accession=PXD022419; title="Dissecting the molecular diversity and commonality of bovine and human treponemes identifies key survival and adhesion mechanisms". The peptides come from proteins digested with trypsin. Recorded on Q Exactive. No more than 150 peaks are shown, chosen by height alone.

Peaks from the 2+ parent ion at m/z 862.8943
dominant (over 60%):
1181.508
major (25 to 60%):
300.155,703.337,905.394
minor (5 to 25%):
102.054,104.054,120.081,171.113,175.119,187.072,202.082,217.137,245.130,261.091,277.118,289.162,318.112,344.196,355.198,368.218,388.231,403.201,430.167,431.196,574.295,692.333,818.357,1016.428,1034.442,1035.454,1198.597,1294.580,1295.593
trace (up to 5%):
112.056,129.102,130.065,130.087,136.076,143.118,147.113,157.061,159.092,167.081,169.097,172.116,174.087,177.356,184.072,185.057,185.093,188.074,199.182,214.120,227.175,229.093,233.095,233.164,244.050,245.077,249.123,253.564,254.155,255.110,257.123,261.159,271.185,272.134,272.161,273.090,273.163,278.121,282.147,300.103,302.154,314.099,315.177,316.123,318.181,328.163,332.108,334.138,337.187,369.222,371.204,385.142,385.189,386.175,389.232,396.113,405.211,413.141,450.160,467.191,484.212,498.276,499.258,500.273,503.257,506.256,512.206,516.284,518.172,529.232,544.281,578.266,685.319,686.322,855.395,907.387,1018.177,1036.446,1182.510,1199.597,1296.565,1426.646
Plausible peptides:
#1 LGEMIFESDEADVNR (secure)
Monoisotopic mass: 1723.7723 Da
Cleavages seen: 13 of 14
Source protein: Peptidase S9 prolyl oligopeptidase active sitedomain-containing protein (TPE_2272, S6A4T1)
Labelled peaks: 102.05 = immonium E, 104.05 = immonium M, 120.08 = immonium F, 143.12 = a2, 171.11 = b2, 172.12 = b2 iso1, 175.12 = y1, 187.07 = int. GE, 188.07 = int. GE iso1, 214.12 = int. VN, 217.14 = int. MI-CO, 233.10 = int. EM-CO, 233.16 = int. IF-CO, 245.08 = int. DE, 245.13 = int. MI, 249.12 = int. FE-CO, 261.09 = int. EM, 261.16 = int. IF, 272.13 = y2-NH3, 272.16 = a3, 273.16 = a3 iso1, 277.12 = int. FE, 278.12 = int. FE iso1, 282.15 = b3-H2O, 289.16 = y2, 300.10 = int. GEM-H2O, 300.16 = b3, 314.10 = int. ESD-H2O, 318.11 = int. GEM, 332.11 = int. ESD, 371.20 = y3-NH3, 388.23 = y3, 389.23 = y3 iso1, 403.20 = a4, 431.20 = b4, 503.26 = y4, 516.28 = a5, 544.28 = b5, 574.30 = y5, 703.34 = y6, 818.36 = y7, 905.39 = y8, 1016.43 = y9-H2O, 1034.44 = y9, 1035.45 = y9 iso1, 1181.51 = y10, 1182.51 = y10 iso1